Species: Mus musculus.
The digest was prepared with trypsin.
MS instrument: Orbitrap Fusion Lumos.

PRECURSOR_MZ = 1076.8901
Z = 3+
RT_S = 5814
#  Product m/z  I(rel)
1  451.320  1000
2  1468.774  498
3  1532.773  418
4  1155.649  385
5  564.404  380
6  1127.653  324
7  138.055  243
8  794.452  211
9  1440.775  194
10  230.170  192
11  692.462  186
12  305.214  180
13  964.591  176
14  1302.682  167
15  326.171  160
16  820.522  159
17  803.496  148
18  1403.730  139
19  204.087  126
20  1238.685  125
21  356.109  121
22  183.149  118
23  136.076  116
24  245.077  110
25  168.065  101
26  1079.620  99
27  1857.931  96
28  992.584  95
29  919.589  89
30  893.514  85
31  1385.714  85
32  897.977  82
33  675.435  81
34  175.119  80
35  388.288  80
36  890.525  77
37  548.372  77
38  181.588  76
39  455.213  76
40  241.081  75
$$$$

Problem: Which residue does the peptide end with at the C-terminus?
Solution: Lysine, K.

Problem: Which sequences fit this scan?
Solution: (tmtpro)-RGFEVVYM(ox)TEPIDEYC(cam)VQQLK(tmtpro) 99%

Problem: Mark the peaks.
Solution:
ion	m/z
immonium Y	136.076
internal DE	245.077
intact tag	305.214
internal PID	326.171
y1+	451.320
internal EPID	455.213
y2+	564.404
y3-NH3+	675.435
y3+	692.462
b4+	794.452
y4-NH3+	803.496
y4+	820.522
b5+	893.514
y5+	919.589
a6+	964.591
b6+	992.584
y6+	1079.620
a7+	1127.653
b7+	1155.649
b8-CH4SO+	1238.685
b8+	1302.682
b9-H2O+	1385.714
b9+	1403.730
b10-CH4SO+	1468.774
b10+	1532.773
b13+	1857.931